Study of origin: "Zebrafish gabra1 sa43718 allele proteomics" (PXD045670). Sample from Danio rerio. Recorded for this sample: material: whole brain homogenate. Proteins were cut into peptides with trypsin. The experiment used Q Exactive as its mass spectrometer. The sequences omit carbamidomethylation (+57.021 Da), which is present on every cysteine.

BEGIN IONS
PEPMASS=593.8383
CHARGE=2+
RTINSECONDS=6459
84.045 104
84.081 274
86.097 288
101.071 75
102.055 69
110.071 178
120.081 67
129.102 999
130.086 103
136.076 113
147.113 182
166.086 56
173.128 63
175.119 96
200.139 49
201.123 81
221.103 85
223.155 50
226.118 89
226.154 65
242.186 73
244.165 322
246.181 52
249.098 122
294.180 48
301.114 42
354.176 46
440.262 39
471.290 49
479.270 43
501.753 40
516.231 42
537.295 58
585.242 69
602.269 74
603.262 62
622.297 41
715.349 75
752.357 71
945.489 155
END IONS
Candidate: LKSDVDVSVPK (highly likely, 90%)
Calculated monoisotopic mass: 1185.6605 Da
Error: +1.3 ppm
Share of listed intensity explained: 55%
Bond coverage: 4 of 10
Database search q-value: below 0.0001
Source protein: AHNAK nucleoprotein (ahnak, F1QZ50)
Protein's organism: Danio rerio
Neutral mass: 1185.662 Da
Order not shown by the fragments: S3-V9
Peak labels:
mz,ion
147.113,y1
244.165,y2
945.489,y9
537.295,y10++
242.186,b2
129.102,y1-H2O
130.086,y1-NH3
226.154,y2-H2O
84.081,Imm-K-NH3
86.097,Imm-L/I